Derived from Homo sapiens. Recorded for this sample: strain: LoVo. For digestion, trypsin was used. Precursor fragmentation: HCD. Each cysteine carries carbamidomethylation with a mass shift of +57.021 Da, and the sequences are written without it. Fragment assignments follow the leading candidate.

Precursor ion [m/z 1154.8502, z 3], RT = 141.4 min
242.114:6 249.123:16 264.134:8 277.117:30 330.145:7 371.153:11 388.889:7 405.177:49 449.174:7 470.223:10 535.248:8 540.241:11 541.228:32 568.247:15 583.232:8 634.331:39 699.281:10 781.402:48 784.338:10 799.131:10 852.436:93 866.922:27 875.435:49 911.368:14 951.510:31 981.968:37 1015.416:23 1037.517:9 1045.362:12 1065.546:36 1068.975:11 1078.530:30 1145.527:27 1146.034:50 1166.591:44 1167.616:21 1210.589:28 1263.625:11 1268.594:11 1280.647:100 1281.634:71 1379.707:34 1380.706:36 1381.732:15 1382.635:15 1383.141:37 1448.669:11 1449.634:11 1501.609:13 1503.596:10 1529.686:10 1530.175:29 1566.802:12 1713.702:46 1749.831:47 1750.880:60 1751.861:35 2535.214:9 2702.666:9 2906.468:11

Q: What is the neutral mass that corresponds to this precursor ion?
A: 3461.529 Da, obtained as 3 × (m/z − 1.00728).

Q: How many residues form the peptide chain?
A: The peptide is 31 residues long.

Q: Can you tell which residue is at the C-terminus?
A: Residue: arginine (R).

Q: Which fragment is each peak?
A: 634.331 y5, 781.402 y6 +F, 852.436 y7 +A, 951.510 y8 +V, 1065.546 y9 +N, 1166.591 y10 +T, 1280.647 y11 +N, 1379.707 y12 +V, 1749.831 y16, 875.435 y16++, 1145.527 y22++, 1382.635 y26++, 1529.686 y28++ +YM, 277.117 b2 +FE, 405.177 b3 +Q, 568.247 b4 +Y, 699.281 b5 +M, 1045.362 b8 +CAD, 1501.609 b13, 1713.702 b15 +PD, 1263.625 y11-NH3, 866.922 y16-NH3++, 249.123 a2, 540.241 a4, 242.114 internal-PGS, 371.153 internal-PSGE, 470.223 internal-PSGEV, 541.228 internal-PGSSPD, 583.232 internal-PDPSGE, 1146.034 y22++ 13C, 1380.706 y12 13C, 1383.141 y26++ 13C, 1530.175 y28++ 13C

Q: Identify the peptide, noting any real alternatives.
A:
1. FEQYMCADKPGSSPDPSGEVNTNVAFCSVLR (confidence 0.99)

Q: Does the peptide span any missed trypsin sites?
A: Missed sites: 0.

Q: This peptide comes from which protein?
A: Decapping and exoribonuclease protein (DXO, O77932), residues 191 to 221.